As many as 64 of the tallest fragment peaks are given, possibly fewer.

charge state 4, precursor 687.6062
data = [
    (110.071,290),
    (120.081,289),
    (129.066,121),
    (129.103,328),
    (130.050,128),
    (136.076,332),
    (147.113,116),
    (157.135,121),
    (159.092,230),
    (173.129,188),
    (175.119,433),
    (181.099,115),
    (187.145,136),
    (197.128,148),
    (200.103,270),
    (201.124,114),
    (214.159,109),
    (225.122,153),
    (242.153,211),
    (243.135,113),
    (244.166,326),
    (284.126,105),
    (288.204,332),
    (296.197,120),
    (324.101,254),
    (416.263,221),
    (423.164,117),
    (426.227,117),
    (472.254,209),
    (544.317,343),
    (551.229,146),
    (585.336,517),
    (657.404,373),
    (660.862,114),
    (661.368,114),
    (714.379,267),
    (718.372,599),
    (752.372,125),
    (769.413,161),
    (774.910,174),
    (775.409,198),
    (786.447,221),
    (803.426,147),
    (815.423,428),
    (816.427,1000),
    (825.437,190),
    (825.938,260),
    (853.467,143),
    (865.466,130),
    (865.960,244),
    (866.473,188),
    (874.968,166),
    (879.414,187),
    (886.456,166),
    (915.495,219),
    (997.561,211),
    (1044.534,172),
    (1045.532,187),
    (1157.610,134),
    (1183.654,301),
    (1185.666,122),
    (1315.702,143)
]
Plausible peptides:
  YC[+57.0215]VQLSQIQAQISALEEQ[+0.9840]LQQIR | 98%
Modified residues: carbamidomethylation on C2 and deamidation on Q18
Elemental formula: C118H195N33O40S
Matched intensity: 29%
Backbone bonds with an ion: 14 of 22
Protein: Keratin, type I cytoskeletal 10 (KRT10, P13645)
Taxon: Homo sapiens
Residues the ladder does not order: Y1-C2, L5-Q7, I8-I12, S13-A14
Labelled peaks: 175.119 (y1), 288.204 (y2), 416.263 (y3), 544.317 (y4), 657.404 (y5), 786.447 (y6), 915.495 (y7), 1044.534 (y8), 1157.610 (y9), 1315.702 (y11), 324.101 (b2), 423.164 (b3), 551.229 (b4), 879.414 (b7), 769.413 (y6-17), 136.076 (immonium Y), 1045.532 (y8 iso1)

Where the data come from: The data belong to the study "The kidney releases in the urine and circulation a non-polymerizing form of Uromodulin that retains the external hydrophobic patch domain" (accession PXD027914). Organism(s): Homo sapiens. Conditions of this sample: material: urine; method: Orbitrap Exploris 480, FAIMS 3 compensation voltages, 180 min gradient. Protein digestion was performed with trypsin. Fragmentation = HCD.